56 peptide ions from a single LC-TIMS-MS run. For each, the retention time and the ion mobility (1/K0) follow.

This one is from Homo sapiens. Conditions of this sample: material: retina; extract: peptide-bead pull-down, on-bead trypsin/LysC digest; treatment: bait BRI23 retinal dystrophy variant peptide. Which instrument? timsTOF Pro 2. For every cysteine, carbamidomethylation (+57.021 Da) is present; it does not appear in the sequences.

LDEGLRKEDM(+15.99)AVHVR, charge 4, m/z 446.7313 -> 1/K0 0.779, RT 14.4 min
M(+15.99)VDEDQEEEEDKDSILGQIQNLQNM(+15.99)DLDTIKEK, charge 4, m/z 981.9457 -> 1/K0 1.145, RT 40.6 min
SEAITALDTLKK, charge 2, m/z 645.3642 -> 1/K0 0.999, RT 22.7 min
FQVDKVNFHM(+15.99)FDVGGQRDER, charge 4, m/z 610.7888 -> 1/K0 0.884, RT 31.7 min
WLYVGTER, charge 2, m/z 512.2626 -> 1/K0 0.860, RT 24.7 min
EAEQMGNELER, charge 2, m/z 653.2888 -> 1/K0 0.948, RT 12.6 min
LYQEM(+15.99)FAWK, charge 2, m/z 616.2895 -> 1/K0 0.939, RT 34.1 min
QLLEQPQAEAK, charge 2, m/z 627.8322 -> 1/K0 0.970, RT 13.7 min
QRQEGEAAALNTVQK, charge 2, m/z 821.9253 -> 1/K0 1.054, RT 11.1 min
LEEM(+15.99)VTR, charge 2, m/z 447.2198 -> 1/K0 0.782, RT 11.4 min
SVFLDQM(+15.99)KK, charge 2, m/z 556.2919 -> 1/K0 0.911, RT 18.0 min
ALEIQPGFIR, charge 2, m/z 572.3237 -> 1/K0 0.903, RT 31.7 min
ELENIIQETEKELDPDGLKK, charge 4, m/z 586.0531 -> 1/K0 0.833, RT 38.6 min
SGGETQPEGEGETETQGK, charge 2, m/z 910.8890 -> 1/K0 1.053, RT 6.6 min
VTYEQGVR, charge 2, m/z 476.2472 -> 1/K0 0.825, RT 9.1 min
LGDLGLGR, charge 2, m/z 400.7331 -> 1/K0 0.771, RT 19.0 min
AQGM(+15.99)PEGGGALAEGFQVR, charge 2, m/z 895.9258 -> 1/K0 1.106, RT 29.9 min
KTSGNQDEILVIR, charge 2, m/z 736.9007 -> 1/K0 1.026, RT 20.8 min
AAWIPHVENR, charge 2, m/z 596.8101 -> 1/K0 0.945, RT 19.7 min
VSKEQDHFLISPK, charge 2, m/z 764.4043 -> 1/K0 1.096, RT 15.7 min
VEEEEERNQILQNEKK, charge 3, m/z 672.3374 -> 1/K0 0.925, RT 10.9 min
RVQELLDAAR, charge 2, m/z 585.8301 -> 1/K0 0.924, RT 16.7 min
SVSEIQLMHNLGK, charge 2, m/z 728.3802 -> 1/K0 1.061, RT 27.2 min
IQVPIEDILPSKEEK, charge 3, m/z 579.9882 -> 1/K0 0.889, RT 33.3 min
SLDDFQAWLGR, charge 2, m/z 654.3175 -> 1/K0 0.938, RT 39.0 min
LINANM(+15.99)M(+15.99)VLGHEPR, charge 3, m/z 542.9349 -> 1/K0 0.860, RT 28.8 min
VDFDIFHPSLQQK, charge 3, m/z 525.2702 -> 1/K0 0.846, RT 34.2 min
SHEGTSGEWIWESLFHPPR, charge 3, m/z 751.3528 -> 1/K0 0.973, RT 41.6 min
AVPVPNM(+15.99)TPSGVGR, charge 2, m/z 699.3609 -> 1/K0 0.978, RT 23.6 min
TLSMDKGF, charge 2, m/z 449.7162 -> 1/K0 0.804, RT 20.3 min
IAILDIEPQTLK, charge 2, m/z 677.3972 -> 1/K0 0.991, RT 36.1 min
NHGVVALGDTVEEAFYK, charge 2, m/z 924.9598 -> 1/K0 1.150, RT 33.4 min
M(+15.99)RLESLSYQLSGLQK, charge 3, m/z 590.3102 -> 1/K0 0.856, RT 32.0 min
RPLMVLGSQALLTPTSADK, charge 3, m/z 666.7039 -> 1/K0 0.962, RT 32.9 min
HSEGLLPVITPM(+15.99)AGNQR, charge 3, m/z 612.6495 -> 1/K0 0.921, RT 32.1 min
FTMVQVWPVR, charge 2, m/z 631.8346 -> 1/K0 0.931, RT 37.4 min
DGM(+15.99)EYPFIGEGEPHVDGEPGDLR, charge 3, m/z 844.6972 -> 1/K0 0.969, RT 33.9 min
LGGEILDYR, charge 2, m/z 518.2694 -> 1/K0 0.859, RT 24.9 min
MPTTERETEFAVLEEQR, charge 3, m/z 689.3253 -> 1/K0 0.959, RT 27.6 min
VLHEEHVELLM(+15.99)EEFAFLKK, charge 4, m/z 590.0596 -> 1/K0 0.898, RT 40.8 min
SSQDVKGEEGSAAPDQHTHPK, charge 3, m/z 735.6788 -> 1/K0 0.967, RT 5.6 min
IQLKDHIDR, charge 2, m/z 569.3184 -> 1/K0 0.902, RT 10.2 min
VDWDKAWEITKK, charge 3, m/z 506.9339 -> 1/K0 0.773, RT 27.9 min
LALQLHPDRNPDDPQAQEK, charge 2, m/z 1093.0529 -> 1/K0 1.236, RT 17.7 min
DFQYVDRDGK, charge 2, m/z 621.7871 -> 1/K0 0.934, RT 13.0 min
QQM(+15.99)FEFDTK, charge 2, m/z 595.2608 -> 1/K0 0.926, RT 25.8 min
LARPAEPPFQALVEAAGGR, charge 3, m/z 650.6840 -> 1/K0 0.877, RT 37.4 min
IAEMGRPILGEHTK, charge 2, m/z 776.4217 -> 1/K0 1.084, RT 15.1 min
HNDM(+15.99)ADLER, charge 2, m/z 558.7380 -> 1/K0 0.871, RT 10.8 min
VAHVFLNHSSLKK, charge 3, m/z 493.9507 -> 1/K0 0.777, RT 10.4 min
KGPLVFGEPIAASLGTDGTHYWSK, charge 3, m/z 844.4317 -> 1/K0 1.118, RT 35.3 min
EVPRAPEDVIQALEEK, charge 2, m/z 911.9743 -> 1/K0 1.197, RT 35.5 min
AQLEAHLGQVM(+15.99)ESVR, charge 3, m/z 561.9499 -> 1/K0 0.843, RT 29.6 min
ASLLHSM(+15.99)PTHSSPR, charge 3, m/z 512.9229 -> 1/K0 0.812, RT 13.1 min
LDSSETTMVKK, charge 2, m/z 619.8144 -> 1/K0 0.942, RT 8.7 min
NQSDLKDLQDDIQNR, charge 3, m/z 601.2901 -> 1/K0 0.815, RT 22.9 min